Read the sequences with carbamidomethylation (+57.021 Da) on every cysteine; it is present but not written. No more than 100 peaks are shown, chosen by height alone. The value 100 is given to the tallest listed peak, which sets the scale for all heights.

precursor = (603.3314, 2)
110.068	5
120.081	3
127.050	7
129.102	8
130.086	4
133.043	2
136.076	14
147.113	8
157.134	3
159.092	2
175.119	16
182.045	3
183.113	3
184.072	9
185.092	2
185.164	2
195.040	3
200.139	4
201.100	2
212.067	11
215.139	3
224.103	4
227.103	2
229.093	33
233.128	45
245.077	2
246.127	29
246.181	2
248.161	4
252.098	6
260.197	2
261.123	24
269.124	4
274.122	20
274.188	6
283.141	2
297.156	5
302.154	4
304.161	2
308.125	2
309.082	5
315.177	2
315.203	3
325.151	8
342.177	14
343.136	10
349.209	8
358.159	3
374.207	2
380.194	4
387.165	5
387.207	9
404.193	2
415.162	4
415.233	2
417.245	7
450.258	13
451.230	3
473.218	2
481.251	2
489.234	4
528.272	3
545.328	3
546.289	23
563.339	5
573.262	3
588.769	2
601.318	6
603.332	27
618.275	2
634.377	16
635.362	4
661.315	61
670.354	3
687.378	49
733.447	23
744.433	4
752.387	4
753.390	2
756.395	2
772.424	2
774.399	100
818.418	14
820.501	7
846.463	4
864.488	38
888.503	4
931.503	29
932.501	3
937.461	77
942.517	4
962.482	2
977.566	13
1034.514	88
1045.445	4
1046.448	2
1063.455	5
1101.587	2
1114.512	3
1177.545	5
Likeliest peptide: NNIMVALTTTK (secure)
Monoisotopic mass: 1204.6486 Da
Error: -0.3 ppm
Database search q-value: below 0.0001
Protein: Aminopeptidase N (g.36022, A0A1B6GRI7)
Stretches of unproven order: none
Ion assignments: 147.113 = y1; 248.161 = y2; 349.209 = y3; 450.258 = y4; 563.339 = y5; 634.377 = y6; 733.447 = y7; 864.488 = y8; 977.566 = y9; 229.093 = b2; 342.177 = b3; 473.218 = b4; 129.102 = y1-H2O; 130.086 = y1-NH3; 545.328 = y5-H2O; 212.067 = b2-NH3; 325.151 = b3-NH3; 201.100 = a2; 603.332 = parent++; 302.154 = int(MVA)

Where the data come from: Spermatostyles microdissected from seminal vesicles, sperm removed, solubilised in Laemmli buffer, separated by SDS-PAGE into 4 slices, in-gel trypsin digestion; nanoLC C18 90 min gradient on Orbitrap Fusion Lumos, data-dependent top-20 CID MS/MS. The digesting enzyme was trypsin. Data acquired on Orbitrap Fusion Lumos.